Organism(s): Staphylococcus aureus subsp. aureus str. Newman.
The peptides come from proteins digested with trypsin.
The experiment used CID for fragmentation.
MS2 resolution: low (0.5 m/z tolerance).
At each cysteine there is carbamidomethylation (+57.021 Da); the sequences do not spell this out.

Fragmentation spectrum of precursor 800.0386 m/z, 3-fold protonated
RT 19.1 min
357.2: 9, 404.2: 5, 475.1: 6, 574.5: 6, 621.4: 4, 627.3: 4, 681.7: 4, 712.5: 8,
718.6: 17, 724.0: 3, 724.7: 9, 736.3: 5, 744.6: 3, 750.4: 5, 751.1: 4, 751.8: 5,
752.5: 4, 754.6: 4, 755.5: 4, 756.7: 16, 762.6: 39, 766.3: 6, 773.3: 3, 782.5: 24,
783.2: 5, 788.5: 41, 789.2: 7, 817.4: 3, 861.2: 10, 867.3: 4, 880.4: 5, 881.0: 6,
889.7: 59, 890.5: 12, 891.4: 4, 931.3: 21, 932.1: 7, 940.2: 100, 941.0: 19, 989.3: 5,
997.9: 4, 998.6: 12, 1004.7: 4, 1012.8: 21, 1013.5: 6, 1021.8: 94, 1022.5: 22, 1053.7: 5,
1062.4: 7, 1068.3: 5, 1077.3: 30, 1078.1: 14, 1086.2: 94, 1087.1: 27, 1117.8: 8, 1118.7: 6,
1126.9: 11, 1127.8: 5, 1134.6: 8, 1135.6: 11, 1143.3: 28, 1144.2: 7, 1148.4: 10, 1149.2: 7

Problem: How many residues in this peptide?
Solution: Its length is 20 residues.

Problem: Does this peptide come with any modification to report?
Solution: No, none to report.

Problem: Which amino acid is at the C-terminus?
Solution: Lysine (K).

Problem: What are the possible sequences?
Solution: INEYTGSNNEEKKENEDKEK, 0.99

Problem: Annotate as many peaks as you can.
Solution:
357.2	b3
404.2	y3
621.4	b5
724.7	y18+++
754.6	b13++
762.6	y19+++ or y6
817.4	y13++
861.2	y14++
889.7	y15++
940.2	y16++
1021.8	y17++
1086.2	y18++
1126.9	b19++
1143.3	y19++

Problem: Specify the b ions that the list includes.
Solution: b3, b5, b13 and b19.